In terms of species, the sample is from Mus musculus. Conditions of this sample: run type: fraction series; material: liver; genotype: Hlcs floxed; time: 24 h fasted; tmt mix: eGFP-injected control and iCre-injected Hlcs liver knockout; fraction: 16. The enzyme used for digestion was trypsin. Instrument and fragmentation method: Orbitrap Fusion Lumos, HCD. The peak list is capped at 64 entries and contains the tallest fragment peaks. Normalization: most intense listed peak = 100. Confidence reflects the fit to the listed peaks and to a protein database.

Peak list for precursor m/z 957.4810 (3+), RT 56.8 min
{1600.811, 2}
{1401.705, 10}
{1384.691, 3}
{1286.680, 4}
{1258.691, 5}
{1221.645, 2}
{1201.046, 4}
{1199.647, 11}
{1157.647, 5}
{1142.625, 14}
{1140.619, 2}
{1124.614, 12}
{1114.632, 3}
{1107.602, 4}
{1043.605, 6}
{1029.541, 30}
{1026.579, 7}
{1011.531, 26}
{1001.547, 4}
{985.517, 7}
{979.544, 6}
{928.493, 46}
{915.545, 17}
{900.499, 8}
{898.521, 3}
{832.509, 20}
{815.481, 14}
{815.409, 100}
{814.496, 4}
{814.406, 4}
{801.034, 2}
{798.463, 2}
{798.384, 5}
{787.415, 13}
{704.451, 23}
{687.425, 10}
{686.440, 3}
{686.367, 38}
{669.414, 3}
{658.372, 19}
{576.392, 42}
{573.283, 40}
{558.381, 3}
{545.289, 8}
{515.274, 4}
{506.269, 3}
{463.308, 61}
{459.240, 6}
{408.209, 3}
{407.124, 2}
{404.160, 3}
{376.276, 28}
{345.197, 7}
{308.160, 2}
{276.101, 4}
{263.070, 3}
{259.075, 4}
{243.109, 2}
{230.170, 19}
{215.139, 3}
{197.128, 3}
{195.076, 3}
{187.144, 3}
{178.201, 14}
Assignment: (+229.16)-DNNIEITLGSDM(+15.99)TNQM(+15.99)QQLSK(+229.16) (0.99)
Calculated monoisotopic mass: 2869.4203 Da; Error: +0.3 ppm; Explained intensity: 91%; Bonds covered: 19 of 20; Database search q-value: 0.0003; Protein match: Alpha-aminoadipic semialdehyde synthase, mitochondrial (Aass, Q99K67); Taxon: Mus musculus; Measured neutral mass: 2869.421 Da; Order not shown by the fragments: M12-T13
Interpreted peaks:
{1600.811, 2} unknown
{1401.705, 10} b11
{1384.691, 3} b11-NH3
{1286.680, 4} b10
{1258.691, 5} a10
{1221.645, 2} y8
{1201.046, 4} unknown
{1199.647, 11} b9
{1157.647, 5} y8-CH4SO
{1142.625, 14} b8
{1140.619, 2} unknown
{1124.614, 12} b8-H2O
{1114.632, 3} a8
{1107.602, 4} y7
{1043.605, 6} y7-CH4SO
{1029.541, 30} b7
{1026.579, 7} unknown
{1011.531, 26} b7-H2O
{1001.547, 4} a7
{985.517, 7} unknown
{979.544, 6} y6
{928.493, 46} b6
{915.545, 17} y6-CH4SO
{900.499, 8} a6
{898.521, 3} unknown
{832.509, 20} y5
{815.481, 14} y5-NH3
{815.409, 100} b5
{814.496, 4} y5-H2O
{814.406, 4} unknown
{801.034, 2} unknown
{798.463, 2} unknown
{798.384, 5} b5-NH3
{787.415, 13} a5
{704.451, 23} y4
{687.425, 10} y4-NH3
{686.440, 3} y4-H2O
{686.367, 38} b4
{669.414, 3} unknown
{658.372, 19} a4
{576.392, 42} y3
{573.283, 40} b3
{558.381, 3} y3-H2O
{545.289, 8} a3
{515.274, 4} unknown
{506.269, 3} unknown
{463.308, 61} y2
{459.240, 6} b2
{408.209, 3} unknown
{407.124, 2} internal-GSDM(+15.99)
{404.160, 3} internal-QM(+15.99)Q
{376.276, 28} y1
{345.197, 7} b1
{308.160, 2} unknown
{276.101, 4} internal-QM(+15.99)
{263.070, 3} internal-DM(+15.99)
{259.075, 4} unknown
{243.109, 2} internal-NQ
{230.170, 19} cleaved tag
{215.139, 3} internal-IT
{197.128, 3} internal-IT-H2O
{195.076, 3} unknown
{187.144, 3} internal-IT-CO
{178.201, 14} unknown